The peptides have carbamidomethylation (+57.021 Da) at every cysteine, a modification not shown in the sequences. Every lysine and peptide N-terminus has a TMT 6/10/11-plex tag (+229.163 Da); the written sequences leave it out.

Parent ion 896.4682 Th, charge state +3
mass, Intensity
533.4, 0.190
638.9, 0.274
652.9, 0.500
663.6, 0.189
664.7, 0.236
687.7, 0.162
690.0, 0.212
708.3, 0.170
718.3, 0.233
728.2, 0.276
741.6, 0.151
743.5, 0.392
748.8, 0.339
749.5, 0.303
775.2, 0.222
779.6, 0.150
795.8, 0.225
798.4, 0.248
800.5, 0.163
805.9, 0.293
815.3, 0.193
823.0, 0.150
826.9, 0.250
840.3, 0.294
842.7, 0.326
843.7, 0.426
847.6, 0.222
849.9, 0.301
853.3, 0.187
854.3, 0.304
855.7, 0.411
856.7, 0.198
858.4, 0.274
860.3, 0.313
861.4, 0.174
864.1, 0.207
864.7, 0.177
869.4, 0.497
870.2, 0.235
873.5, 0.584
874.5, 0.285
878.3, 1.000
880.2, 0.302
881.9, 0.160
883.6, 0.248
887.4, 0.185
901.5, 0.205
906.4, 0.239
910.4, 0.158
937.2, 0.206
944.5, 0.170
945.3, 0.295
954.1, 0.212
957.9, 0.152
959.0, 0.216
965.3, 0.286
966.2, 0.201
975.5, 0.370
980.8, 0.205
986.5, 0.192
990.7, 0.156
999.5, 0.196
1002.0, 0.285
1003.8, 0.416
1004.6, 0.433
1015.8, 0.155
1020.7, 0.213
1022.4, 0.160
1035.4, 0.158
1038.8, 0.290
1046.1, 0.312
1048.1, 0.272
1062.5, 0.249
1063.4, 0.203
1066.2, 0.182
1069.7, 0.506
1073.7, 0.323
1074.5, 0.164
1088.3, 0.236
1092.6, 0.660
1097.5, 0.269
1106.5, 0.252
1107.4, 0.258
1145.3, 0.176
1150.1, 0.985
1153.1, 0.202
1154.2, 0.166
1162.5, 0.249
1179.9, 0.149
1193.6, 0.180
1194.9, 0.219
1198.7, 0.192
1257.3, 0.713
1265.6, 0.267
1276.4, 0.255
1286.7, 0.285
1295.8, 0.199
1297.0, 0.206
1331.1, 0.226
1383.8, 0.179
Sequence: GVFPLLYREPPEAIWADDVDR
Conf.: 95%
Lower-ranked matches: none close
Mods: only the fixed ones; Calculated monoisotopic mass: 2686.3958 Da; Precursor mass error: -4.8 ppm; Backbone bonds with an ion: 10 of 20; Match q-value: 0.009
Interpreted peaks:
- b3, 533.4
- b9++, 652.9
- b5, 743.5
- b13++, 849.9
- b14++, 906.4
- b15++, 999.5
- b16++, 1035.4
- b17++, 1092.6
- b18++, 1150.1
- b20++, 1257.3
- y11 or b9-H2O, 1286.7
- y12 or b10-H2O, 1383.8

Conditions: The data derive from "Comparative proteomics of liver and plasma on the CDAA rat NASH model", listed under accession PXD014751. The sample was prepared from Rattus norvegicus. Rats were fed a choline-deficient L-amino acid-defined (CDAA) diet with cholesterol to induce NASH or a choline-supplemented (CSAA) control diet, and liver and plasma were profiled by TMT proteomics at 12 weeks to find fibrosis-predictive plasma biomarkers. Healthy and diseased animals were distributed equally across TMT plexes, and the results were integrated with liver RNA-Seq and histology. Sample conditions: strain: Han Wistar (RjHan:WI); time: 12 weeks on diet; diet: CDAA and CSAA animals mixed in one TMT plex. The proteins underwent trypsin digestion. Instrument: Orbitrap Fusion Lumos, CID. Fragment m/z values are accurate only to about 0.5.